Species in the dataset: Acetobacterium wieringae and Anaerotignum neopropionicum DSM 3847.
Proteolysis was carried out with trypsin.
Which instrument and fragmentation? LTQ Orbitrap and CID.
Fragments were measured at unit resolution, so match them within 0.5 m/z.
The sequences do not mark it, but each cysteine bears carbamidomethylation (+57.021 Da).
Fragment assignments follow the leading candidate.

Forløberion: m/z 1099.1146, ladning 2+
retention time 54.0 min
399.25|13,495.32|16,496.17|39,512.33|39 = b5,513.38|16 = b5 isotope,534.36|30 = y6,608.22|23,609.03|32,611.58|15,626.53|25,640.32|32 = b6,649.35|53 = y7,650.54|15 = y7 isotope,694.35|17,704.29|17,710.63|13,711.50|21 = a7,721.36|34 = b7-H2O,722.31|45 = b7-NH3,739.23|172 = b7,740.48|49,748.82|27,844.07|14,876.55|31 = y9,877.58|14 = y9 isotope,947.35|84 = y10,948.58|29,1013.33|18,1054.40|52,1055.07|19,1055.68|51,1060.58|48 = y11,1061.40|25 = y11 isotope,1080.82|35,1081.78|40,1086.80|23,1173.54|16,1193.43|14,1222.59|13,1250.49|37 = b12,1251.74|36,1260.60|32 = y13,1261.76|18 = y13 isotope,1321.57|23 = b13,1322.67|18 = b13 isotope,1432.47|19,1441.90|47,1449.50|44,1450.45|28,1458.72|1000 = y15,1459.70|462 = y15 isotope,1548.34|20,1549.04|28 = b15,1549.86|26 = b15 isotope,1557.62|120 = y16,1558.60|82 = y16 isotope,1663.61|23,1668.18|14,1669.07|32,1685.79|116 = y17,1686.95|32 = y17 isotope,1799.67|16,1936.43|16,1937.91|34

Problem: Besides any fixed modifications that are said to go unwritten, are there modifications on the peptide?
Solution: Nope.

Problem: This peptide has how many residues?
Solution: Residue count: 22.

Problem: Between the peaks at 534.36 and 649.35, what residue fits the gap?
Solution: The spacing comes out at 114.99. That corresponds to aspartate (D), residue mass 115.03.

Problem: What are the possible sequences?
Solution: {"GIDLIQVPTSLLAQVDSSVGGK": 0.99}

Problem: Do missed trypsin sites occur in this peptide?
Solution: Count: 0.

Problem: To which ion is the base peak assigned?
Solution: Peak at m/z 1458.72, assigned y15: the last 15 residues (PTSLLAQVDSSVGGK), charge 1+.